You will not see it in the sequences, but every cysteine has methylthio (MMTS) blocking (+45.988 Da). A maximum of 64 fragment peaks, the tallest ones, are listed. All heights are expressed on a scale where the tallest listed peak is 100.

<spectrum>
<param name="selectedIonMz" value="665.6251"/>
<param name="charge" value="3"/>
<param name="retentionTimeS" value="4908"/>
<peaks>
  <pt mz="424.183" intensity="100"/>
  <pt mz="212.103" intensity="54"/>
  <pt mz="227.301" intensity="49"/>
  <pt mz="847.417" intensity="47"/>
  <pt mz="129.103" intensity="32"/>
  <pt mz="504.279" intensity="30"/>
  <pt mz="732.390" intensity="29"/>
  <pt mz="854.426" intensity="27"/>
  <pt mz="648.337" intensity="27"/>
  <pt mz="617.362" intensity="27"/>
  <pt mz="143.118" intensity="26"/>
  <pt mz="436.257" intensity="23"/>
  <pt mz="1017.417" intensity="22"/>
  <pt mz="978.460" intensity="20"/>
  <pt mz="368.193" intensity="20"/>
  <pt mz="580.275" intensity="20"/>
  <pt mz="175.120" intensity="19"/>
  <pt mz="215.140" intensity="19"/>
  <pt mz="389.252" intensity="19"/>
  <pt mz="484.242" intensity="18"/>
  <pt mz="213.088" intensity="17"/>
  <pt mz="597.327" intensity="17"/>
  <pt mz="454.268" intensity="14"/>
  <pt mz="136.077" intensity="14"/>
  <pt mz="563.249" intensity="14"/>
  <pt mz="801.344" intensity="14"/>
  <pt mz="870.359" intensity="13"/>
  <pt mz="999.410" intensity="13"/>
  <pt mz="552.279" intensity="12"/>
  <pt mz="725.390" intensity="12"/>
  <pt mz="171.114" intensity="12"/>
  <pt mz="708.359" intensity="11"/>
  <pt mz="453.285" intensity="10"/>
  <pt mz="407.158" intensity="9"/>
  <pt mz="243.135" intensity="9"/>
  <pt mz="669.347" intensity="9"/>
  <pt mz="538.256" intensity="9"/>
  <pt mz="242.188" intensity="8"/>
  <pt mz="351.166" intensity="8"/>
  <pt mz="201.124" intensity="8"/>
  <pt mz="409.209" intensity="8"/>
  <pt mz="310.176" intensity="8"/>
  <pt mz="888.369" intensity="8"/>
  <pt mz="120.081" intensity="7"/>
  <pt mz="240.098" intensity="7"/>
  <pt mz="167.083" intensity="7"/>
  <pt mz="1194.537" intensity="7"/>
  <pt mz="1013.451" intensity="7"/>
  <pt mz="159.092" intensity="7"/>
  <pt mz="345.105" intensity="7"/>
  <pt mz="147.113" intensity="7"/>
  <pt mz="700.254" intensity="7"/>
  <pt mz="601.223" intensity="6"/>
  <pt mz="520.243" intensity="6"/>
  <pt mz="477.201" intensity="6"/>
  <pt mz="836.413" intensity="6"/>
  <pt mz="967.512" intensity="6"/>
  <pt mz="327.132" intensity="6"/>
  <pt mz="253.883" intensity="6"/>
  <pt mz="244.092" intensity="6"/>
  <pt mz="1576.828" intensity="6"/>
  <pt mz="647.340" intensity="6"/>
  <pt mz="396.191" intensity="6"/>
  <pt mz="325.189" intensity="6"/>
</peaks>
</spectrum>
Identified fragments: y1 175.120, y3 389.252, y4 504.279, y5 617.362, y6 732.390, y7 847.417, y8 978.460, y10 1194.537, b2 171.114, b6 601.223, b8 801.344, b9 888.369, b10 1017.417, b9-H2O 870.359, b10-H2O 999.410, a2 143.118
Proposed peptide: AVGSHCSLSEMDDLDLTR
Est. probability: 99%
Calculated monoisotopic mass: 1993.8543 Da
Precursor error: -0.4 ppm
Intensity explained: 30%
Precursor neutral mass: 1993.853 Da
Residues whose order the peaks leave open: A1-V2, G3-C6, S7-L8, L16-T17

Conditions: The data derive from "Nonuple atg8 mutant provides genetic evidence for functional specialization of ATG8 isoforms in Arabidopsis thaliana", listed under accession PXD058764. Sample organism: Arabidopsis thaliana. Recorded for this sample: strain: Col-0; material: seedlings, 7-day-old; extract: streptavidin pull-down of biotinylated proteins, on-bead trypsin digest. Proteolysis: trypsin. MS/MS on Orbitrap Exploris 480, fragmentation by HCD.